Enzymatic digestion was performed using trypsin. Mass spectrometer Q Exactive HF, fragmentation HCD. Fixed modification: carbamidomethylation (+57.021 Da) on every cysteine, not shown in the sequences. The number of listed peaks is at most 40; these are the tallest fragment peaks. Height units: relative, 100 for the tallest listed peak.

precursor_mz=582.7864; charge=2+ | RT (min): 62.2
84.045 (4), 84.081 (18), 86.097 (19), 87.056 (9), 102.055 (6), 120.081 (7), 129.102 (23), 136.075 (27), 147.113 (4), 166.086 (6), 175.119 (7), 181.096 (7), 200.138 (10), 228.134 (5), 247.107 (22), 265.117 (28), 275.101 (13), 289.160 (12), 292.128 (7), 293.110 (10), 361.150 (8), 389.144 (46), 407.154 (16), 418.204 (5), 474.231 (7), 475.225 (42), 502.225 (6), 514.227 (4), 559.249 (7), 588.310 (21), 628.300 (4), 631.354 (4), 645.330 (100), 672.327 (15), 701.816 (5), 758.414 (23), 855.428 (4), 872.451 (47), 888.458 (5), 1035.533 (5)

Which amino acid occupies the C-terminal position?
That is arginine (R).

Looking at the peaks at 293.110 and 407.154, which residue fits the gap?
Spacing 114.044 -> asparagine (N), residue mass 114.043.

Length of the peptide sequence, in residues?
It has 10 residues.

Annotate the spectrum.
| m/z | ion |
|---|---|
| 175.119 | y(1) |
| 289.160 | y(2) |
| 418.204 | y(3) |
| 475.225 | y(4) |
| 588.310 | y(5) |
| 645.330 | y(6) |
| 758.414 | y(7) |
| 872.451 | y(8) |
| 1035.533 | y(9) |
| 293.110 | b(2) |
| 407.154 | b(3) |
| 628.300 | y(6)-NH3 |
| 855.428 | y(8)-NH3 |
| 275.101 | b(2)-H2O |
| 389.144 | b(3)-H2O |
| 502.225 | b(4)-H2O |
| 559.249 | b(5)-H2O |
| 672.327 | b(6)-H2O |
| 102.055 | a(1) |
| 265.117 | a(2) |
| 200.138 | int. NL-CO |
| 228.134 | int. NL |
| 84.045 | E-H2O immonium |
| 86.097 | L/I immonium |
| 87.056 | N immonium |
| 136.075 | Y immonium |

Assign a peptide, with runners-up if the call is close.
EYNLGLGENR 99%

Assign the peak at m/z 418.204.
At m/z 418.204: y(3), corresponding to the last 3 residues (ENR), charge 1+.

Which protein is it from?
Peptidoglycan-associated lipoprotein (pal, A0A9E4NVK7, Candidatus Thiodiazotropha), residues 124 to 133.

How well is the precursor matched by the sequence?
The expected m/z is 582.7858, making the error +1.0 ppm.

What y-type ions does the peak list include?
y1, y2, y3, y4, y5, y6, y7, y8 and y9.